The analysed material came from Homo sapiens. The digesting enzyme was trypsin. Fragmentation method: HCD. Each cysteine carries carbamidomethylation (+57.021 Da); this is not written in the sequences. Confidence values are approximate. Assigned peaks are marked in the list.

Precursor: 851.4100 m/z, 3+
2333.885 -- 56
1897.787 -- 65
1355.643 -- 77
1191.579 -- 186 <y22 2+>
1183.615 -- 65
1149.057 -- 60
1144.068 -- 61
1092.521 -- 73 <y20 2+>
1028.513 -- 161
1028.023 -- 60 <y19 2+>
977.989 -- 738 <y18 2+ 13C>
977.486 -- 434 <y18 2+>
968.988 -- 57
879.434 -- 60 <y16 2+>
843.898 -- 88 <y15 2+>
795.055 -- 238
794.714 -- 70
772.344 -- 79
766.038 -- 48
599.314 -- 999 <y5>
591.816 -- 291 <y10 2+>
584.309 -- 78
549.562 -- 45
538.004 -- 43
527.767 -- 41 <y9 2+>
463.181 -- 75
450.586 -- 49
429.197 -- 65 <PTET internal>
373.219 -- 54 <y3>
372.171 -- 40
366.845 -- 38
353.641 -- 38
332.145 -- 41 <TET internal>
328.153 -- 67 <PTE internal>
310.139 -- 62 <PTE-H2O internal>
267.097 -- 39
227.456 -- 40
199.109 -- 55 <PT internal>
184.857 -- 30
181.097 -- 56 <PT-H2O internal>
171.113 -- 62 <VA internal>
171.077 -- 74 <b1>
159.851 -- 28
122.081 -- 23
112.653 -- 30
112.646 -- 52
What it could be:
  [+42.0106]-QPTETPVASQSSDKPSRDPETPR	0.90
Elemental formula: C105H170N32O42
Monoisotopic mass: 2551.2150 Da
Bonds covered: 10 of 22
Taxon: Homo sapiens
Measured neutral mass: 2551.208 Da
Residues whose order the peaks leave open: P2-T3, P6-V7, S9-D13, P15-D18, P19-E20, T21-R23